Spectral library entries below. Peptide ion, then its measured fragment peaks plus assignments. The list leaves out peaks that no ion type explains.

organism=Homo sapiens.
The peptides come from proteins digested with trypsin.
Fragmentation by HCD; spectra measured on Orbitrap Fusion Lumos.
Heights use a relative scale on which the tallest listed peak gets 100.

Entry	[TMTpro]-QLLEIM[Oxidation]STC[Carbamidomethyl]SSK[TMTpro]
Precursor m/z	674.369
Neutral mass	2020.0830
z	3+
#Mass | rel_int | ion
217.063 | 4.1 | internal M[Oxidation]S-H2O
235.074 | 5.4 | internal M[Oxidation]S
243.133 | 2.6 | internal LE
261.126 | 3.1 | internal IM[Oxidation]
262.084 | 1.7 | internal TC[Carbamidomethyl]
305.213 | 3.3 | cleaved tag
372.158 | 4.1 | internal EIM[Oxidation]-H2O
384.205 | 3.5 | y4-H2O 2+
390.169 | 3.0 | internal EIM[Oxidation]
393.210 | 3.9 | y4 2+
433.273 | 15.4 | b1
451.319 | 21.3 | y1
518.362 | 2.6 | a2
538.352 | 28.4 | y2
546.356 | 35.7 | b2
607.372 | 3.3 | y3-H2O
625.383 | 43.9 | y3
631.445 | 3.1 | a3
659.440 | 29.3 | b3
760.488 | 6.4 | a4
767.403 | 3.4 | y4-H2O
785.414 | 33.6 | y4
788.483 | 100.0 | b4
873.573 | 2.3 | a5
883.558 | 4.0 | b5-H2O
886.462 | 7.9 | y5
901.567 | 36.1 | b5
955.484 | 1.9 | y6-H2O
973.493 | 17.3 | y6
984.605 | 4.1 | b6-CH4SO
1048.602 | 9.6 | b6
1056.532 | 1.9 | y7-CH4SO
1120.535 | 3.2 | y7
END
Chance of being right: 99%

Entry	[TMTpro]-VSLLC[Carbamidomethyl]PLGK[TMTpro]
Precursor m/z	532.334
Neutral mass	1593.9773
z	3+
#Mass | rel_int | ion
183.149 | 28.3 | internal PL-CO
211.144 | 6.4 | internal PL
305.214 | 4.8 | cleaved tag
359.742 | 17.8 | y4 2+
371.174 | 5.9 | internal LC[Carbamidomethyl]P
376.287 | 5.4 | a1
404.283 | 19.4 | b1
451.320 | 18.9 | y1
473.304 | 8.6 | b2-H2O
491.314 | 31.8 | b2
508.341 | 100.0 | y2
576.404 | 8.9 | a3
586.388 | 13.5 | b3-H2O
604.398 | 78.7 | b3
621.425 | 30.5 | y3
689.487 | 8.3 | a4
717.482 | 69.2 | b4
849.517 | 10.8 | a5
877.513 | 19.4 | b5
END
Chance of being right: 99%

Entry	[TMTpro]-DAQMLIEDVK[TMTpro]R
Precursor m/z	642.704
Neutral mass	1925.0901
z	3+
#Mass | rel_int | ion
175.119 | 57.6 | y1
305.214 | 13.2 | cleaved tag
353.748 | 100.0 | y3 2+
411.262 | 36.2 | y4 2+
420.242 | 53.4 | b1
491.279 | 21.7 | b2
532.325 | 9.6 | y6 2+
590.395 | 16.0 | y2-NH3
619.337 | 77.8 | b3
689.464 | 9.0 | y3-NH3
706.490 | 29.0 | y3
718.416 | 8.8 | y9 2+
750.378 | 80.9 | b4
753.935 | 95.5 | y10 2+
804.490 | 12.0 | y4-NH3
821.516 | 17.5 | y4
863.462 | 66.3 | b5
933.531 | 18.3 | y5-NH3
950.558 | 42.0 | y5
976.545 | 27.5 | b6
1046.614 | 11.7 | y6-NH3
1063.642 | 49.0 | y6
1105.588 | 16.1 | b7
1176.726 | 42.2 | y7
1220.615 | 56.0 | b8
1307.766 | 35.3 | y8
1435.824 | 13.1 | y9
1506.860 | 9.0 | y10
END
Chance of being right: 99%

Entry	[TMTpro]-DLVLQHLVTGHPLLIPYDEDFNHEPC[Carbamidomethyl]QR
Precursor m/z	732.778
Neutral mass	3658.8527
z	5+
#Mass | rel_int | ion
110.071 | 45.6 | immonium H
120.081 | 6.6 | immonium F
136.076 | 33.1 | immonium Y
183.149 | 30.3 | internal PL-CO
211.144 | 17.2 | internal PL
258.091 | 14.2 | internal PC[Carbamidomethyl]
324.228 | 30.5 | internal PLL
376.150 | 10.4 | internal PYD
413.685 | 8.0 | y6 2+
420.242 | 13.4 | b1
505.193 | 7.2 | internal PYDE
505.802 | 31.8 | b6 2+
506.630 | 25.7 | b11 3+
533.326 | 33.7 | b2
538.982 | 9.8 | b12 3+
544.240 | 8.0 | y8 2+
560.261 | 81.9 | y4
562.344 | 28.3 | b7 2+
576.676 | 32.0 | b13 3+
611.878 | 18.2 | b8 2+
614.371 | 15.3 | b14 3+
620.220 | 17.9 | internal PYDED
632.394 | 41.0 | b3
653.397 | 8.4 | b9-H2O 2+
662.402 | 8.2 | b9 2+
666.275 | 11.0 | y10 2+
681.907 | 17.1 | b10-H2O 2+
689.303 | 27.9 | y5
690.912 | 29.4 | b10 2+
723.788 | 9.5 | y11 2+
745.482 | 12.9 | b4
759.442 | 47.1 | b11 2+
805.320 | 12.9 | y12 2+
826.362 | 20.9 | y6
844.841 | 7.5 | y13-H2O 2+
845.336 | 18.1 | y13-NH3 2+
853.846 | 100.0 | y13 2+
864.510 | 6.6 | b13 2+
873.536 | 36.7 | b5
910.389 | 11.3 | y14 2+
910.890 | 13.8 | y14 2+ isotope
921.052 | 7.0 | b14 2+
921.554 | 10.2 | b14 2+ isotope
940.405 | 13.9 | y7
977.594 | 7.6 | b15 2+
1087.472 | 11.2 | y8
1202.500 | 8.8 | y9
1446.568 | 6.3 | y11
1706.683 | 12.2 | y13
END
Chance of being right: 99%

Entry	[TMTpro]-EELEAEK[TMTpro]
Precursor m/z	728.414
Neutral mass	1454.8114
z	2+
#Mass | rel_int | ion
305.214 | 30.9 | cleaved tag
406.262 | 9.8 | a1
434.257 | 60.2 | b1
451.320 | 95.4 | y1
535.304 | 9.5 | a2
562.352 | 7.4 | y2-H2O
563.299 | 70.6 | b2
580.362 | 47.7 | y2
648.388 | 11.5 | a3
651.400 | 79.6 | y3
676.383 | 56.1 | b3
719.408 | 21.9 | precursor-H2O 2+
762.431 | 8.4 | y4-H2O
777.431 | 11.7 | a4
780.442 | 47.7 | y4
805.426 | 100.0 | b4
848.467 | 4.6 | a5
876.463 | 67.4 | b5
893.526 | 40.4 | y5
977.510 | 6.7 | a6
1004.561 | 6.1 | y6-H2O
1005.506 | 78.9 | b6
1022.568 | 37.9 | y6
END
Chance of being right: 99%